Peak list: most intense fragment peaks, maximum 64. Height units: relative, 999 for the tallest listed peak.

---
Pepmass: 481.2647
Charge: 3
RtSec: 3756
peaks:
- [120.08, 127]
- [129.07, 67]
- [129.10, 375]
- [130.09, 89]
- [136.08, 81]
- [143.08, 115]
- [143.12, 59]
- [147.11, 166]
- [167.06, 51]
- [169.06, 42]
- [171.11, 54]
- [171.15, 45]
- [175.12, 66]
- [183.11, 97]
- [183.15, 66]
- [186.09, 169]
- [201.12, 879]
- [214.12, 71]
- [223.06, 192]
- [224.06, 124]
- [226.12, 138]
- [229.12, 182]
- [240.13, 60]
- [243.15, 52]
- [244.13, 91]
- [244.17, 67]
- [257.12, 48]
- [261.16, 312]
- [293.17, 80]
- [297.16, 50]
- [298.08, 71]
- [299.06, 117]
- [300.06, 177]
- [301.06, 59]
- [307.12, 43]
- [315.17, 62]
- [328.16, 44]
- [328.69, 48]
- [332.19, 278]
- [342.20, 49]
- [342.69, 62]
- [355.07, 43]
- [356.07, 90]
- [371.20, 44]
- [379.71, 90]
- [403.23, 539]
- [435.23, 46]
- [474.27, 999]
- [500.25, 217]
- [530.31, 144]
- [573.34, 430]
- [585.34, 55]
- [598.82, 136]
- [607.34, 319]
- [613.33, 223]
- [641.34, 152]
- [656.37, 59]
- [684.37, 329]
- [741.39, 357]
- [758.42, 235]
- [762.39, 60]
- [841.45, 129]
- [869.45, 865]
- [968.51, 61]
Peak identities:
- 474.27: y5
- 201.12: a2
- 869.45: b8
- 403.23: y4
- 573.34: y6
- 129.10: y1-H2O
- 741.39: b7
- 684.37: b6
- 607.34: y12^2
- 261.16: y2
- 332.19: y3
- 758.42: y8
- 613.33: b5
- 500.25: b4
- 229.12: b2
- 186.09: GQ internal
- 147.11: y1
- 598.82: y12-NH3^2
- 841.45: a8
- 143.08: AA internal
- 244.13: y2-NH3
- 379.71: y8^2
- 130.09: y1-NH3
- 214.12: AAA internal
- 129.07: AG internal
- 342.69: b6^2
- 315.17: y3-NH3
- 968.51: b9
- 143.12: VA-CO internal
- 656.37: a6
- 585.34: a5
- 171.11: VA internal
- 243.15: y2-H2O
- 257.12: AGQ internal
- 435.23: b8^2
- 371.20: b7^2
- 328.16: AAAN internal
Match: DLDRIAGQVAAANK
Certainty: 99%
Modifications: none
Formula: C60H104N20O21
Mass error: +2.6 ppm
Matched intensity: 78%
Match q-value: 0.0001
From protein: Small ribosomal subunit protein eS19 (RPS19, P39019)
Position in protein: 130-143
Observed mass: 1440.772 Da
Order not fixed by the main ion series: D1-L2, D3-R4

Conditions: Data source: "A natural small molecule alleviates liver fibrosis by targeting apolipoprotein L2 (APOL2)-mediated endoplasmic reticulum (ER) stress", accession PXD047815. Sample origin: Homo sapiens. Recorded for this sample: strain: LX-2; material: cell lysate; treatment: TGF-β1. The protein sample was treated with trypsin for digestion. The instrument in this experiment was Q Exactive; ions were fragmented by HCD.